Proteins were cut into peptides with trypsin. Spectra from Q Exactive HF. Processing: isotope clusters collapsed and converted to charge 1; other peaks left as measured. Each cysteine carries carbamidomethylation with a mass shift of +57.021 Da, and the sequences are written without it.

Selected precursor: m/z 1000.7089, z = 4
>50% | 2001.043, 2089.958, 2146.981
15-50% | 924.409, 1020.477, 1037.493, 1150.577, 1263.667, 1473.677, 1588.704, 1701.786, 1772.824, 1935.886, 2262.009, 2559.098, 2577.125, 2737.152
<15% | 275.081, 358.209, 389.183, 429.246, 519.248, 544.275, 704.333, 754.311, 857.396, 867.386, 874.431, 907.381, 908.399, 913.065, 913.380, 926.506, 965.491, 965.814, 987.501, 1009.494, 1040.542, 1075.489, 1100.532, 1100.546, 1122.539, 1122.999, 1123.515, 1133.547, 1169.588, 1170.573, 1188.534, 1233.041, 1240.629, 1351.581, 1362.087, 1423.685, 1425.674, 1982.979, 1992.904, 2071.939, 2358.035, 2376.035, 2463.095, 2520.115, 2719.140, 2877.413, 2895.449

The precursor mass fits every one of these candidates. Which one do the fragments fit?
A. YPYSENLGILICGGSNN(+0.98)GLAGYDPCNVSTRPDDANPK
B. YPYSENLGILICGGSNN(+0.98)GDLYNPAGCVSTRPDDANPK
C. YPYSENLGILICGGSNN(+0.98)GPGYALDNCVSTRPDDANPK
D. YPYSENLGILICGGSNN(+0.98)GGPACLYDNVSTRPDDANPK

Option: C; peptide: YPYSENLGILICGGSNN(+0.98)GPGYALDNCVSTRPDDANPK. Matched b and y fragment ions: 22 for A, 21 for B, 27 for C and 22 for D.

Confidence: 85%
Alternative assignments: YPYSENLGILICGGSN(+0.98)NGPGYALDNCVSTRPDDANPK (10%)
Matched peaks for the leading candidate:
275.08 → internal NC
358.21 → y3
389.18 → internal PGYA
429.25 → y4
544.28 → y5
754.31 → b6
867.39 → b7
907.38 → b8-17
913.07 → y26^3
924.41 → b8
1009.49 → a9
1020.48 → b9-17
1037.49 → b9
1100.53 → y10
1123.00 → y21-17^2
1133.55 → b10-17
1150.58 → b10
1188.53 → y22^2
1263.67 → b11
1423.69 → b12
1473.68 → y13
1588.70 → y14
1701.79 → y15
1772.82 → y16
1935.89 → y17
1992.90 → y18
2071.94 → y19-18
2089.96 → y19
2146.98 → y20
2262.01 → y21
2358.04 → y22-18
2376.04 → y22
2463.10 → y23
2520.12 → y24
2559.10 → y25-18
2577.13 → y25
2719.14 → y26-18
2737.15 → y26